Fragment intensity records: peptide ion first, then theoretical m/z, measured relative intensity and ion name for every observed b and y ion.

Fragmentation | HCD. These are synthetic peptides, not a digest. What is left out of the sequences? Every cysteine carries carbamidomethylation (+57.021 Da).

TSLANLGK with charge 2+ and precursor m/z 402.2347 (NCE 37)
- 147.113 ... 854 <y1>
- 189.087 ... 417 <b2>
- 204.134 ... 999 <y2>
- 216.134 ... 50 <y4^2>
- 317.218 ... 810 <y3>
- 431.261 ... 326 <y4>
- 502.298 ... 906 <y5>
- 615.382 ... 320 <y6>
- 702.414 ... 242 <y7>

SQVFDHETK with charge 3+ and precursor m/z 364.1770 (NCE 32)
- 147.113 ... 493 <y1>
- 216.098 ... 789 <b2>
- 248.160 ... 700 <y2>
- 257.635 ... 307 <y4^2>
- 315.148 ... 249 <y5^2>
- 357.664 ... 12 <b6^2>
- 377.203 ... 349 <y3>
- 388.682 ... 759 <y6^2>
- 438.217 ... 134 <y7^2>
- 514.262 ... 914 <y4>
- 629.289 ... 999 <y5>
- 776.357 ... 827 <y6>

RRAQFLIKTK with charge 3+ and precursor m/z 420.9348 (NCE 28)
- 147.113 ... 675 <y1>
- 248.160 ... 206 <y2>
- 386.732 ... 106 <b6^2>
- 443.275 ... 173 <b7^2>
- 507.322 ... 999 <b8^2>
- 885.542 ... 41 <b7>